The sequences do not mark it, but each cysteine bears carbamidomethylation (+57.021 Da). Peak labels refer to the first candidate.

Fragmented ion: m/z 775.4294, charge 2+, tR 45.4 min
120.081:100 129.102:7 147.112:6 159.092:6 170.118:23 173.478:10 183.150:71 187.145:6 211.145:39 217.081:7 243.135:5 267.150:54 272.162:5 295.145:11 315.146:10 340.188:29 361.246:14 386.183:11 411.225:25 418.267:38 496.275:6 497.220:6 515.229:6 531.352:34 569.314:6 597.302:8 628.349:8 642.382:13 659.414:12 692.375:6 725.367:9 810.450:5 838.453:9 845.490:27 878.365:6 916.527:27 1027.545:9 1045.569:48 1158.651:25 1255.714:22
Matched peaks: [(147.112, "y1 +K"), (361.246, "y2 +K(+86.04)"), (418.267, "y3 +G"), (531.352, "y4 +I"), (659.414, "y5 +Q"), (845.490, "y6 +W"), (916.527, "y7 +A"), (1045.569, "y8 +E"), (1158.651, "y9 +L"), (1255.714, "y10 +P"), (295.145, "b2 +FF"), (129.102, "y1-H2O"), (642.382, "y5-NH3"), (267.150, "a2"), (183.150, "int(PL-CO)"), (211.145, "int(PL)"), (243.135, "int(LE)"), (272.162, "int(GK(+86.04))"), (315.146, "int(WQ)"), (340.188, "int(PLE)"), (386.183, "int(AWQ)"), (411.225, "int(PLEA)"), (515.229, "int(EAWQ)"), (597.302, "int(PLEAW)"), (725.367, "int(PLEAWQ)"), (120.081, "Imm-F"), (159.092, "Imm-W")]
Top candidate: FFPLEAWQIGK(+86.04)K
Reliability: 0.90
Modifications: hydroxyisobutyrylation on K11; Elemental formula: C77H112N16O18; Monoisotopic mass: 1548.8341 Da; Intensity explained: 86%; Cleavages seen: 10 of 11; Precursor neutral mass: 1548.844 Da

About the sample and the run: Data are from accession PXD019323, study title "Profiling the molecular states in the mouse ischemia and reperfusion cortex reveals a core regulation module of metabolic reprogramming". The sample material stems from Mus musculus. The study examines how lactate accumulating during the ischemia stage of ischemic stroke affects brain injury through protein lysine lactylation. Label-free proteome and lactylproteome profiling compared mouse ischemic cortex from sham mice, mice after 6 h ischemia, and mice after 1.5 h ischemia plus 24 h reperfusion, with three replicates per group. The peptides come from proteins digested with trypsin. The peptide ions were fragmented by HCD; the mass spectrometer was Q Exactive Plus.